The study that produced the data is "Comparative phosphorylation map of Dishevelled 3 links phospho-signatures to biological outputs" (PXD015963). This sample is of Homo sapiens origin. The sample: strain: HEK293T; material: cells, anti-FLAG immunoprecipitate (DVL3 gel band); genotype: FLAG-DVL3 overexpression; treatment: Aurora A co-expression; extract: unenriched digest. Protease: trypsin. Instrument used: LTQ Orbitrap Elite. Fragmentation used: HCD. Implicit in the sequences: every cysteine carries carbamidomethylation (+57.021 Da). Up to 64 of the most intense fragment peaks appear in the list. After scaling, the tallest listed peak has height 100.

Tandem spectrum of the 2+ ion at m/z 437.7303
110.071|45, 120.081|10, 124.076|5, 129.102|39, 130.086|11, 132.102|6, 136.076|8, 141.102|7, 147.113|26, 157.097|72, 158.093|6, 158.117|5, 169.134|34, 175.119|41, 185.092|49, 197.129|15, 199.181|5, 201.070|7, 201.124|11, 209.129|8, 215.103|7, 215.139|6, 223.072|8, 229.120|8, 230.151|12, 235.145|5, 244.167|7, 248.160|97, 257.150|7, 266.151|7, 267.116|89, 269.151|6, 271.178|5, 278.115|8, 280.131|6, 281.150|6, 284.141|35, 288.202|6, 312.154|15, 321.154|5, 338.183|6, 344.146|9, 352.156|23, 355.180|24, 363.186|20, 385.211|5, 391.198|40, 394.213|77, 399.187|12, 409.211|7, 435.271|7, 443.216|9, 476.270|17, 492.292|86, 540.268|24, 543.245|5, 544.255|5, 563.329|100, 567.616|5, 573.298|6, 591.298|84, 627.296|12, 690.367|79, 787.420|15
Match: SPVDIDTK
Reliability: 0.99
Modifications: none | Peptide ends: one end was not made by the enzyme
Ion assignments:
248.160,y2
591.298,y5
690.367,y6
394.213,y7^2
157.097,a2
185.092,b2
129.102,y1-18
169.134,internal PV-28
147.113,y1
540.268,internal PVDID
363.186,y3
476.270,y4
787.420,y7
312.154,internal PVD
197.129,internal PV
399.187,b4
627.296,b6
230.151,y2-18
130.086,y1-17
201.124,internal DI-28
443.216,internal VDID
344.146,internal DID
229.120,internal DI
266.151,b3-18
215.103,internal VD
385.211,y7-18^2